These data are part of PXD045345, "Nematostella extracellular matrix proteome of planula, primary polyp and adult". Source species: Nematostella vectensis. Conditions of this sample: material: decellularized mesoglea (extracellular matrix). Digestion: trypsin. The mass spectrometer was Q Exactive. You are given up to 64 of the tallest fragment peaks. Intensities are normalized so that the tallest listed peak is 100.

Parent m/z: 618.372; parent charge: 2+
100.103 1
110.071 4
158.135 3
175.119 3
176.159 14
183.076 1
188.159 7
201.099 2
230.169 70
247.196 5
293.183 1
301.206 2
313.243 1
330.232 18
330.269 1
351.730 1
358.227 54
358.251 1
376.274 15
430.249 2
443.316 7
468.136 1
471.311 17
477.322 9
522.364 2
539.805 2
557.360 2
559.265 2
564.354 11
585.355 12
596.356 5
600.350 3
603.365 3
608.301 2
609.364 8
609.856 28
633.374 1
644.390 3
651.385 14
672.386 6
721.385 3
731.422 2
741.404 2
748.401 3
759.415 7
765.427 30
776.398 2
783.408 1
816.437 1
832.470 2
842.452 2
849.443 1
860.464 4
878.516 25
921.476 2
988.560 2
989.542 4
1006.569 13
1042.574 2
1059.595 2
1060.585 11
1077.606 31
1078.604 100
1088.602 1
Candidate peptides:
1. (tmt)-QINSSTK(tmt) (confidence 50%)
2. (tmt)-QLNSSTK(tmt) (confidence 50%)
Measured neutral mass: 1234.729 Da
Peak assignments, assuming the first:
230.169 tag ion
330.232 a1
358.227 b1
376.274 y1
443.316 a2
471.311 b2
477.322 y2
557.360 a3
564.354 y3
585.355 b3
609.364 p-H2O++
609.856 p-NH3++
633.374 y4-H2O
644.390 a4
651.385 y4
672.386 b4
731.422 a5
741.404 b5-H2O
748.401 y5-NH3
759.415 b5
765.427 y5
832.470 a6
842.452 b6-H2O
860.464 b6
878.516 y6